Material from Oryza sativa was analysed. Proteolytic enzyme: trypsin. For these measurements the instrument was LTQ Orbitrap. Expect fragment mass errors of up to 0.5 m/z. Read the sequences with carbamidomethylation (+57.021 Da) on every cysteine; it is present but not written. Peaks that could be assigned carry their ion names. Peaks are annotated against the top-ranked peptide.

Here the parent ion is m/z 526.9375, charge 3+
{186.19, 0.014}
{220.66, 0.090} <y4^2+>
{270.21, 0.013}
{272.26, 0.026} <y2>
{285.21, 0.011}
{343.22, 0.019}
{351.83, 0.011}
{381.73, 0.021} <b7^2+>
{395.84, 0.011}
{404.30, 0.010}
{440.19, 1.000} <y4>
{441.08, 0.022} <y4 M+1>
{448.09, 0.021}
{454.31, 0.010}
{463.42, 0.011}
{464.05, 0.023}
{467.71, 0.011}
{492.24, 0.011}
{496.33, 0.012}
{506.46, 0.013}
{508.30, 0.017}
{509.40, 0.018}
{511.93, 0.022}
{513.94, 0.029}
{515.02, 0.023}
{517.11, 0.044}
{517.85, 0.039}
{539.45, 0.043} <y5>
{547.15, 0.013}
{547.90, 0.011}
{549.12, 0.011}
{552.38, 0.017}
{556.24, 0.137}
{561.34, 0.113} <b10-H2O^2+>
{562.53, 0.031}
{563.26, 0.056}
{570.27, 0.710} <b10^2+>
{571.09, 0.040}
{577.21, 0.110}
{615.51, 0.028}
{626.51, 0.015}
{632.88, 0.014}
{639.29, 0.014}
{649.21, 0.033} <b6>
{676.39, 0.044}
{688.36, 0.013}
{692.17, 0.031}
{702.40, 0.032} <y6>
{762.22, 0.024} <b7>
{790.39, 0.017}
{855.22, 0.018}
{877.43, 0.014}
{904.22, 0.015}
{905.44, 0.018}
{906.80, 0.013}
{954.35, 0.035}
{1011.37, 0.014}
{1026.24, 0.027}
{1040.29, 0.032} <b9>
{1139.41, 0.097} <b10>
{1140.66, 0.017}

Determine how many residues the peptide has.
Number of residues: 14.

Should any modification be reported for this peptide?
None to report.

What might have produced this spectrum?
GKGDYQIDYVPAPR
Probability correct: 99%

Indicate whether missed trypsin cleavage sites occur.
Yes, 1: after K2.

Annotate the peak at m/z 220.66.
m/z 220.66 = y4^2+; the last 4 residues (PAPR), charge 2+.